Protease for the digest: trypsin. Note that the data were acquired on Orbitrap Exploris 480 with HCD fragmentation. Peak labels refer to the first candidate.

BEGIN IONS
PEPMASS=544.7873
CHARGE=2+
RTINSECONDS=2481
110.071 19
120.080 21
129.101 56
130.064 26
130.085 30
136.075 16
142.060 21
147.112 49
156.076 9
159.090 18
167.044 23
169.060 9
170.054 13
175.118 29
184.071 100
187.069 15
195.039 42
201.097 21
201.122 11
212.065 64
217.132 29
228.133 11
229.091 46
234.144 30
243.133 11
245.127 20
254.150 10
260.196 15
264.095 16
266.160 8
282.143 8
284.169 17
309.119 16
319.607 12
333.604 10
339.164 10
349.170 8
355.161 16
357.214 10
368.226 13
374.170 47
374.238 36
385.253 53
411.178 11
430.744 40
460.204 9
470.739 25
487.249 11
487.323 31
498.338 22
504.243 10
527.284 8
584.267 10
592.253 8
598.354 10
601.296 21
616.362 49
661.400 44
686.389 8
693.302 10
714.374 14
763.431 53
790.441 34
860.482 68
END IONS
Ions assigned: 147.112 y1 +K, 260.196 y2 +L, 374.238 y3 +N, 487.323 y4 +I, 616.362 y5 +E, 763.431 y6 +F, 860.482 y7 +P, 430.744 y7^2+, 229.091 b2 +NN, 129.101 y1-H2O, 130.085 y1-NH3, 357.214 y3-NH3, 598.354 y5-H2O, 212.065 b2-NH3, 309.119 b3-NH3, 201.097 a2, 374.170 PFE internal, 487.249 PFEI internal, 504.243 FEIN internal, 601.296 PFEIN internal, 714.374 PFEINL internal, 120.080 F immonium
Putative peptide: NNPFEINLK - 0.99
Chemical formula: C49H77N13O15; Calculated mass: 1087.5662 Da; Precursor mass error: -5.7 ppm; Bond coverage: 7 of 8; Precursor neutral mass: 1087.560 Da; Order taken from the database: none